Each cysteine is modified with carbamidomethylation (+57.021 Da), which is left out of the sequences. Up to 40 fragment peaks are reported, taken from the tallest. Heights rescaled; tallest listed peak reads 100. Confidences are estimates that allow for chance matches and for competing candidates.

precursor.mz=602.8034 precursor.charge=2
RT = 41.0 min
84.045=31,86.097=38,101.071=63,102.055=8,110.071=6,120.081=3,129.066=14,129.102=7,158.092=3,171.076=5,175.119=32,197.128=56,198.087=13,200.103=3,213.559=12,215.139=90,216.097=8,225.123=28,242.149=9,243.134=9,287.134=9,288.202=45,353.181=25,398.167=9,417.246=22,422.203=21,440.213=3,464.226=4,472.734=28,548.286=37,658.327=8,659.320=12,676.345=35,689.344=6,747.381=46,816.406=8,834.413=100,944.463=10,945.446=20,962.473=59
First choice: EIQSAQMEIR
Probability: 99%
Monoisotopic mass: 1203.5918 Da
Precursor mass error: +0.4 ppm
Bond coverage: 8 of 9
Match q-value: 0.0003
Species: Dreissena polymorpha
Stretches of unproven order: E1-I2
Ion assignments:
175.119  y1 +R
288.202  y2 +I
417.246  y3 +E
548.286  y4 +M
676.345  y5 +Q
747.381  y6 +A
834.413  y7 +S
962.473  y8 +Q
243.134  b2 +EI
158.092  y1-NH3
659.320  y5-NH3
816.406  y7-H2O
944.463  y8-H2O
945.446  y8-NH3
472.734  y8-H2O²⁺
225.123  b2-H2O
353.181  b3-H2O
440.213  b4-H2O
102.055  a1
215.139  a2
198.087  internal QS-H2O
200.103  internal AQ
216.097  internal QS
242.149  internal IQ
287.134  internal QSA
84.045  immonium E-H2O
86.097  immonium L/I
101.071  immonium Q

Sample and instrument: Sample organism: Dreissena polymorpha. The protease used was trypsin. Source instrument: Q Exactive HF.